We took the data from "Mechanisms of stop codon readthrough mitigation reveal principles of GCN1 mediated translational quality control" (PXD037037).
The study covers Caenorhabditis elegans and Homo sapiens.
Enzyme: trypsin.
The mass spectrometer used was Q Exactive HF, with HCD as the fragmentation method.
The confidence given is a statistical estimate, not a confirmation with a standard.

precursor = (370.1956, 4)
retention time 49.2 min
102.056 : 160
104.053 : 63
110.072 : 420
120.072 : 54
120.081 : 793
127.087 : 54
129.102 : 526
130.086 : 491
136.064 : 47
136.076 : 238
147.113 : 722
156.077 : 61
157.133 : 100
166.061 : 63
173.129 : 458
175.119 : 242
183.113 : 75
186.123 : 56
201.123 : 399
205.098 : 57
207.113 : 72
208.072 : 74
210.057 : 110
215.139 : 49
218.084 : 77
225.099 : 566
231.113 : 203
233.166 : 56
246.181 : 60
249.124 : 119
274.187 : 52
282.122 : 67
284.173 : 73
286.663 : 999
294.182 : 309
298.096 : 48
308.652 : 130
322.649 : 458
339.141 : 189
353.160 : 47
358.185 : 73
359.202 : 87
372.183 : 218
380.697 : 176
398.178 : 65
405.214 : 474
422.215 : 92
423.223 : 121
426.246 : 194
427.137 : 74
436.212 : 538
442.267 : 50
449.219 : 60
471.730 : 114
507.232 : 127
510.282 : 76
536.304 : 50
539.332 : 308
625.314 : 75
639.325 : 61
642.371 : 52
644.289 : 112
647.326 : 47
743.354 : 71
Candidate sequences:
1) SHNPAHVQALEFK - 0.99
PTMs: none | Molecular formula: C66H100N20O19 | Calculated mass: 1476.7474 Da | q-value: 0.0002 | Source protein: Calponin-homology (CH) domain-containing protein (cpt-2, G5ECS9) | Taxon: Caenorhabditis elegans | Neutral mass: 1476.753 Da | Order taken from the database: S1-H2, P4-A5
Ions assigned:
mz,ion
147.113,y1 +K
294.182,y2 +F
423.223,y3 +E
536.304,y4 +L
225.099,b2 +SH
339.141,b3 +N
507.232,b5 +PA
644.289,b6 +H
322.649,b6(2+)
743.354,b7 +V
372.183,b7(2+)
436.212,b8(2+) +Q
471.730,b9(2+) +A
129.102,y1-18
130.086,y1-17
405.214,y3-18
359.202,y6-18(2+)
102.056,imm(E)
110.072,imm(H)
120.081,imm(F)